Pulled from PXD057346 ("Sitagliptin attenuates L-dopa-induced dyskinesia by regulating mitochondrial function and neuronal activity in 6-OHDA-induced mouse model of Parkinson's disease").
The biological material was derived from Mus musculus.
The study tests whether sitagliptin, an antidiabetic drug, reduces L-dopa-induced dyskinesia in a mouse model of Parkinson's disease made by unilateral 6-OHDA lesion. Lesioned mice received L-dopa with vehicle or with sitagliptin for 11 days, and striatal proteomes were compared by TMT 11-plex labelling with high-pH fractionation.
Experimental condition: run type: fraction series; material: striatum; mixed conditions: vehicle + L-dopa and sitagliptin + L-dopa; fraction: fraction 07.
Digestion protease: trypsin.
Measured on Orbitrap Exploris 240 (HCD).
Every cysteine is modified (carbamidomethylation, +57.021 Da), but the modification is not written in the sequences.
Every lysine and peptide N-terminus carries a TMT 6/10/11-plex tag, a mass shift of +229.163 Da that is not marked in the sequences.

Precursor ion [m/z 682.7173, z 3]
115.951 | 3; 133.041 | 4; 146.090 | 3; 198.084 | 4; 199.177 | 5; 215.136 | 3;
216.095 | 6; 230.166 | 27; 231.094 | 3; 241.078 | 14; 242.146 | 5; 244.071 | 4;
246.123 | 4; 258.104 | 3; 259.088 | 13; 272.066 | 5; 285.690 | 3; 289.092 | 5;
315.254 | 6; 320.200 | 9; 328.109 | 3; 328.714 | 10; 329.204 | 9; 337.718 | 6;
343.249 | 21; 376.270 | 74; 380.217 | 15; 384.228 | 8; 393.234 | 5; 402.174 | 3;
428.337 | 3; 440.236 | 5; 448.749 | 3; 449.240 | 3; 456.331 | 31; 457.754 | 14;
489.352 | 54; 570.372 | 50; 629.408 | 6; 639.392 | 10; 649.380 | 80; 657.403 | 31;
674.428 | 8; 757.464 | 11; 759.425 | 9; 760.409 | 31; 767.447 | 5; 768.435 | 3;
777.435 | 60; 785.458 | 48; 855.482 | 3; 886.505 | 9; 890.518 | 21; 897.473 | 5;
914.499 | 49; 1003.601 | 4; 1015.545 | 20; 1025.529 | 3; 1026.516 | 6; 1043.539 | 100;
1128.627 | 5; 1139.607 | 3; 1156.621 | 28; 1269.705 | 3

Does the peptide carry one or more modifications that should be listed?
None.

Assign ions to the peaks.
376.270 [y(1) +K] | 489.352 [y(2) +L] | 649.380 [y(3) +C] | 777.435 [y(4) +Q] | 890.518 [y(5) +I] | 1003.601 [y(6) +L] | 343.249 [b(1) +L] | 456.331 [b(2) +I] | 570.372 [b(3) +N] | 657.403 [b(4) +S] | 785.458 [b(5) +Q] | 914.499 [b(6) +E] | 1043.539 [b(7) +E] | 1156.621 [b(8) +L] | 1269.705 [b(9) +I] | 759.425 [y(4)-H2O] | 760.409 [y(4)-NH3] | 639.392 [b(4)-H2O] | 767.447 [b(5)-H2O] | 768.435 [b(5)-NH3] | 897.473 [b(6)-NH3] | 1025.529 [b(7)-H2O] | 1026.516 [b(7)-NH3] | 1139.607 [b(8)-NH3] | 315.254 [a(1)] | 428.337 [a(2)] | 629.408 [a(4)] | 757.464 [a(5)] | 886.505 [a(6)] | 1015.545 [a(7)] | 1128.627 [a(8)] | 198.084 [internal SQ-H2O] | 216.095 [internal SQ] | 231.094 [internal EE-CO] | 241.078 [internal EE-H2O] | 242.146 [internal IQ] | 258.104 [internal QE] | 259.088 [internal EE] | 289.092 [internal QC] | 402.174 [internal IQC] | 133.041 [C(cam) immonium] | 230.166 [cleaved tag]

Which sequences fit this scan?
LINSQEELIQCLK
How sure: almost certain

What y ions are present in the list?
y1, y2, y3, y4, y5 and y6.

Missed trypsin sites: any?
None were missed.

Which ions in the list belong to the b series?
b1, b2, b3, b4, b5, b6, b7, b8 and b9.